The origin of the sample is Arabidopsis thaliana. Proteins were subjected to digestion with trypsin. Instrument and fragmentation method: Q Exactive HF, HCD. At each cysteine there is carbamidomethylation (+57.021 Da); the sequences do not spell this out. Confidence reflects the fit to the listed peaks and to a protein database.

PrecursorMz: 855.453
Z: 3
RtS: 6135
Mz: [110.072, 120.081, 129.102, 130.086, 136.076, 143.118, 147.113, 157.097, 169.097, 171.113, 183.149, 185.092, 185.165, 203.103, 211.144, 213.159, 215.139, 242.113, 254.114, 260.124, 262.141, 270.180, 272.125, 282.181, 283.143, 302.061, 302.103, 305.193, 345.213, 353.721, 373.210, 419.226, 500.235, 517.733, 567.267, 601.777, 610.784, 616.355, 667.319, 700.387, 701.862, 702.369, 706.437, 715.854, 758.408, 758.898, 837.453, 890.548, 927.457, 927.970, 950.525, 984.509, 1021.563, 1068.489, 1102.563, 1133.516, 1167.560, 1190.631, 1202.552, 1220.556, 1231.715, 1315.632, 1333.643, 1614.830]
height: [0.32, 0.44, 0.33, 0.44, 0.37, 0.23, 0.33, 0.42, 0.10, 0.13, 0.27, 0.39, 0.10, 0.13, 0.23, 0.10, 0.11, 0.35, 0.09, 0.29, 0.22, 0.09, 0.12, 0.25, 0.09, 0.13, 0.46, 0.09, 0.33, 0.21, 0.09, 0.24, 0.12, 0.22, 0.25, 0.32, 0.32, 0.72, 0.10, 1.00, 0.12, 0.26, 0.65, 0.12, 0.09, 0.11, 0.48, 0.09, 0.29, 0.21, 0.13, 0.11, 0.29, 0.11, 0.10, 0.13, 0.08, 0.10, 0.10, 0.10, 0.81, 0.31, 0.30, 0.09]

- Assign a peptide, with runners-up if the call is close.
  #1 SPSLDYSHFVSLPLAIHPELVDK | 99%

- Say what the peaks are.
  y6 = 700.387; y11 = 1231.715; y11 2+ = 616.355; y7 = 837.453; immonium F = 120.081; y1-NH3 = 130.086; a2 = 157.097; b2 = 185.092; immonium Y = 136.076; y1 = 147.113; y1-H2O = 129.102; b11 2+ = 610.784; immonium H = 110.072; b11-H2O 2+ = 601.777; b12-H2O = 1315.632; b12 = 1333.643; y9 = 1021.563; int. LP-CO = 183.149; b10 2+ = 567.267; int. PLA = 282.181; y7 2+ = 419.226; int. LP = 211.144; y2 = 262.141; b9 2+ = 517.733; b10 = 1133.516; y8 = 950.525; b3 = 272.125; b5 = 500.235; b13 2+ = 715.854; int. LV = 213.159; int. LV-CO = 185.165; b11-H2O = 1202.552; b20 2+ = 1102.563; b11 = 1220.556; b12 2+ = 667.319; y21 2+ = 1190.631; b3-H2O = 254.114; b15 = 1614.830

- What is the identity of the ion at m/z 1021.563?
  For m/z 1021.563, the assignment is y9: the last 9 residues (AIHPELVDK), charge 1+.

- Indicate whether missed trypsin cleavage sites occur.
  There are none.

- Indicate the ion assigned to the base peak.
  The peak at m/z 700.387 is y6: the last 6 residues (PELVDK), charge 1+.

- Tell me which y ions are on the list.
  y1, y2, y6, y7, y8, y9, y11 and y21.